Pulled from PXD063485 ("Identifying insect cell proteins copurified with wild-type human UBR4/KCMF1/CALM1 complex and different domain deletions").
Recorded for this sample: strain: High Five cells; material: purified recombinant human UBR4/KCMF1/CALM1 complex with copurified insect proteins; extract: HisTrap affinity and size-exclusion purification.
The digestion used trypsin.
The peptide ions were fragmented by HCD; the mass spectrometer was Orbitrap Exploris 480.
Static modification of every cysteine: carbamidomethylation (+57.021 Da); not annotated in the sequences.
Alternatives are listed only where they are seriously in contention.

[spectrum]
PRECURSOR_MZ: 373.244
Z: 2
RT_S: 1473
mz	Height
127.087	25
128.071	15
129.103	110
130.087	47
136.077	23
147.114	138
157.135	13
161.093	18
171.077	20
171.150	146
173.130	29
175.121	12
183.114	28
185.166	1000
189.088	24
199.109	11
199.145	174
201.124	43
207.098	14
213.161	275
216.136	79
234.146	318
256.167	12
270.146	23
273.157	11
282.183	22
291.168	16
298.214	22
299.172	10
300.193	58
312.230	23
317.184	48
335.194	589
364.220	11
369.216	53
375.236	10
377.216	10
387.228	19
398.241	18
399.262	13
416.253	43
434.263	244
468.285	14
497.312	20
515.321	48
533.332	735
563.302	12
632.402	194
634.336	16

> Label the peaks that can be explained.
y1-H2O 129.103; y1-NH3 130.087; y1 147.114; internal TS-CO 161.093; internal TS-H2O 171.077; internal VV-CO 171.150; internal VT-CO 173.130; internal VT-H2O 183.114; a2 185.166; internal TS 189.088; internal VV 199.145; internal VT 201.124; b2 213.161; y2-H2O 216.136; y2 234.146; internal VVT-H2O 282.183; internal VVV 298.214; internal VVT 300.193; b3 312.230; y3-H2O 317.184; y3 335.194; internal VVTS 387.228; internal VVVT 399.262; y4-H2O 416.253; y4 434.263; y5-H2O 515.321; y5 533.332; y6 632.402

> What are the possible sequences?
LVVVTSK
Confidence in the match: 0.99

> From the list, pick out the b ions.
b2 and b3.